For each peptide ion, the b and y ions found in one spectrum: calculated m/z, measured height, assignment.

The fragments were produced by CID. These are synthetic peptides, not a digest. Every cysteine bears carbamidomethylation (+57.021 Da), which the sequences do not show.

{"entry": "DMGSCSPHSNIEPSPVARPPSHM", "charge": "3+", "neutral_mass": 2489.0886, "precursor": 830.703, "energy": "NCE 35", "ions": [[496.2607,100,"y(9)^2"],[1315.5042,93,"b(12)"],[588.3032,93,"y(11)^2"],[1050.4911,83,"y(19)^2"],[991.5142,81,"y(9)"],[1175.5990,76,"y(11)"],[766.3879,64,"y(14)^2"],[798.8245,54,"b(15)^2"],[1122.5178,46,"y(21)^2"],[926.9598,40,"y(17)^2"],[247.0747,37,"b(2)"],[961.9278,36,"b(18)^2"],[795.3930,34,"y(7)"],[1412.5569,32,"b(13)"],[568.2548,31,"y(5)"],[658.2557,29,"b(12)^2"],[750.2981,26,"b(14)^2"],[724.3559,25,"y(6)"],[809.9039,21,"y(15)^2"],[1186.4615,17,"b(11)"],[539.7767,16,"y(10)^2"],[706.7821,16,"b(13)^2"],[1499.5890,16,"b(14)"],[1078.5463,16,"y(10)"],[970.4758,14,"y(18)^2"],[1094.0071,14,"y(20)^2"],[894.4614,13,"y(8)"],[593.7344,13,"b(11)^2"],[652.8244,12,"y(12)^2"],[878.4334,12,"y(16)^2"],[638.1909,12,"b(6)"],[872.3026,11,"b(8)"],[1102.4966,9,"b(21)^2"],[1073.3776,9,"b(10)"],[709.3665,7,"y(13)^2"],[735.2437,7,"b(7)"],[537.1924,7,"b(10)^2"],[398.2001,6,"y(7)^2"],[391.1282,6,"b(4)"],[287.1172,5,"y(2)"],[1417.7256,5,"y(13)"],[1304.6416,5,"y(12)"],[959.3346,5,"b(9)"],[551.1589,5,"b(5)"],[471.2020,5,"y(4)"],[1171.0260,4,"b(22)^2"],[848.3587,4,"b(16)^2"],[1010.4542,4,"b(19)^2"],[883.8773,3,"b(17)^2"],[304.0962,3,"b(3)"],[374.1493,2,"y(3)"],[1058.9806,1,"b(20)^2"],[362.6816,1,"y(6)^2"],[1766.7472,1,"b(17)"],[1531.7686,1,"y(14)"],[236.1047,1,"y(4)^2"],[480.1709,1,"b(9)^2"],[1922.8484,1,"b(18)"]]}

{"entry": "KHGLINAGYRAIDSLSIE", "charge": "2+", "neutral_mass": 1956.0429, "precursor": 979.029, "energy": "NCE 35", "ions": [[905.5021,100,"b(17)^2"],[914.9813,92,"y(17)^2"],[848.9601,33,"b(16)^2"],[805.4441,26,"b(15)^2"],[1409.7648,22,"b(13)"],[705.3860,21,"b(13)^2"],[1691.8962,19,"y(16)"],[1294.6637,16,"y(12)"],[1294.7379,16,"b(12)"],[1408.7067,16,"y(13)"],[1223.6266,11,"y(11)"],[1521.7908,8,"y(14)"],[748.9020,7,"b(14)^2"],[847.4407,6,"y(8)"],[791.4523,6,"b(8)"],[1166.6052,6,"y(10)"],[663.3196,5,"y(6)"],[663.3937,5,"b(6)"],[549.3508,5,"b(5)"],[1003.5419,4,"y(9)"],[734.4308,4,"b(7)"],[846.4518,4,"y(16)^2"],[1110.6167,4,"b(10)"],[1634.8748,3,"y(15)"],[954.5156,3,"b(9)"],[548.2926,3,"y(5)"],[761.3990,3,"y(14)^2"],[1181.6538,3,"b(11)"],[436.2667,2,"b(4)"],[647.8355,1,"y(12)^2"],[647.8726,1,"b(12)^2"],[591.3306,1,"b(11)^2"],[704.8570,1,"y(13)^2"],[461.2606,1,"y(4)"],[1828.9552,1,"y(17)"],[1496.7969,1,"b(14)"],[583.8062,1,"y(10)^2"],[348.1765,1,"y(3)"],[1609.8809,1,"b(15)"],[612.3170,1,"y(11)^2"],[502.2746,1,"y(9)^2"],[323.1826,1,"b(3)"],[1696.9130,1,"b(16)"],[1809.9969,1,"b(17)"]]}

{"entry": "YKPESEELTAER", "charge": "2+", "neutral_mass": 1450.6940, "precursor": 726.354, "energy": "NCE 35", "ions": [[1160.5430,100,"y(10)"],[580.7751,25,"y(10)^2"],[292.1656,14,"b(2)"],[934.4476,8,"y(8)"],[644.8226,6,"y(11)^2"],[718.3730,5,"y(6)"],[589.3304,3,"y(5)"],[476.2463,3,"y(4)"],[1277.5896,2,"b(11)"],[847.4156,2,"y(7)"],[1063.4902,2,"y(9)"],[976.4622,2,"b(8)"],[518.2609,1,"b(4)"],[375.1987,1,"y(3)"],[863.3781,1,"b(7)"],[1077.5099,1,"b(9)"],[605.2930,1,"b(5)"],[304.1616,1,"y(2)"],[734.3356,1,"b(6)"],[1148.5470,1,"b(10)"],[389.2183,1,"b(3)"],[424.2114,1,"y(7)^2"],[574.7772,1,"b(10)^2"],[639.2985,1,"b(11)^2"],[532.2487,1,"y(9)^2"],[539.2586,1,"b(9)^2"],[432.1927,1,"b(7)^2"],[1288.6379,1,"y(11)"]]}

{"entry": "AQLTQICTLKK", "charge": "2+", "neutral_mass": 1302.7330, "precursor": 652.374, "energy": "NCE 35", "ions": [[991.5605,100,"y(8)"],[552.8259,96,"y(9)^2"],[1104.6445,66,"y(9)"],[762.4542,51,"y(6)"],[890.5128,47,"y(7)"],[200.1030,24,"b(2)"],[313.1870,20,"b(3)"],[489.3395,19,"y(4)"],[1029.5398,15,"b(9)"],[496.2839,15,"y(8)^2"],[616.8552,12,"y(10)^2"],[414.2347,10,"b(4)"],[275.2078,9,"y(2)"],[542.2933,6,"b(5)"],[1157.6348,6,"b(10)"],[815.4080,6,"b(7)"],[916.4557,6,"b(8)"],[388.2918,5,"y(3)"],[579.3210,4,"b(10)^2"],[325.1887,3,"y(5)^2"],[655.3774,2,"b(6)"],[1232.7031,1,"y(10)"]]}

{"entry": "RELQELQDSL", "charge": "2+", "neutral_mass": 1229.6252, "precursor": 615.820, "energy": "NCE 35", "ions": [[550.2725,100,"b(9)^2"],[897.4789,47,"b(7)"],[769.4203,38,"b(6)"],[527.2936,31,"b(4)"],[656.3362,21,"b(5)"],[1012.5058,20,"b(8)"],[462.2195,19,"y(4)"],[575.3035,17,"y(5)"],[506.7565,14,"b(8)^2"],[399.2350,11,"b(3)"],[334.1609,10,"y(3)"],[219.1339,9,"y(2)"],[704.3461,8,"y(6)"],[449.2431,6,"b(7)^2"],[385.2138,5,"b(6)^2"],[832.4047,5,"y(7)"],[1099.5378,4,"b(9)"],[286.1510,4,"b(2)"],[945.4888,3,"y(8)"]]}